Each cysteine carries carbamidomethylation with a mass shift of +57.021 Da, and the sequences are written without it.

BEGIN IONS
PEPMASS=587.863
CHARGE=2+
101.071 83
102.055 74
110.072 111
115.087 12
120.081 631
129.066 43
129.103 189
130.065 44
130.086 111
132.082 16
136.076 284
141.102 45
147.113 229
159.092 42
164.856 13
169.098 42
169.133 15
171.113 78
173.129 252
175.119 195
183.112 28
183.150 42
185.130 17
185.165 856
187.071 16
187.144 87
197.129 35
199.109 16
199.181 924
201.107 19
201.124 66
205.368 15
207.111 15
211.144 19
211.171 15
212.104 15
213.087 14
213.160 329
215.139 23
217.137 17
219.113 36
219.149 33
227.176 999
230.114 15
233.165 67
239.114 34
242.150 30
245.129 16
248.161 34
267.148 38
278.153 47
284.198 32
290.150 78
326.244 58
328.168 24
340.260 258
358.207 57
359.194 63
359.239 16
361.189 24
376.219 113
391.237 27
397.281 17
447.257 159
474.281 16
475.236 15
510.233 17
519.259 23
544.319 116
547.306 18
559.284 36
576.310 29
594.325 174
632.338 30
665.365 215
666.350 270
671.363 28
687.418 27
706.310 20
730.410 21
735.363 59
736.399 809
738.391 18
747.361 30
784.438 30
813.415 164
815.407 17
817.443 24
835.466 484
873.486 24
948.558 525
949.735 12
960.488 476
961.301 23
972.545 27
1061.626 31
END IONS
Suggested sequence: ILLVAAFAQTK 99%
Bond coverage: 10 of 10; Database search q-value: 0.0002; Protein: GST N-terminal domain-containing protein (Tb06.3A7.90, Q585G2); Neutral mass: 1173.711 Da
Ion assignments: 227.176 [b2] | 199.181 [a2] | 185.165 [LV-CO internal] | 736.399 [y7] | 120.081 [imm(F)] | 948.558 [y9] | 835.466 [y8] | 213.160 [LV internal] | 340.260 [b3] | 147.113 [y1] | 665.365 [y6] | 129.103 [y1-H2O] | 594.325 [y5] | 447.257 [y4] | 376.219 [y3] | 130.086 [y1-NH3] | 101.071 [imm(Q)] | 171.113 [VA internal] | 290.150 [AAF internal] | 359.194 [y3-NH3] | 326.244 [LLV internal] | 358.207 [y3-H2O] | 219.113 [AF internal] | 248.161 [y2] | 284.198 [LVA internal] | 1061.626 [y10] | 242.150 [VAA internal] | 576.310 [y5-H2O] | 361.189 [AAFA internal] | 397.281 [LLVA internal] | 230.114 [QT internal] | 212.104 [QT-H2O internal]

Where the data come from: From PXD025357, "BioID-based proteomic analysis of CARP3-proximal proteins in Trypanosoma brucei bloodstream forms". The origin of the sample is Trypanosoma brucei. Recorded for this sample: material: cells; time: bloodstream form. Protease: trypsin. Data acquired on Q Exactive. These are deconvoluted peaks, so an ion of higher charge, the precursor included, can appear at its 1+ m/z.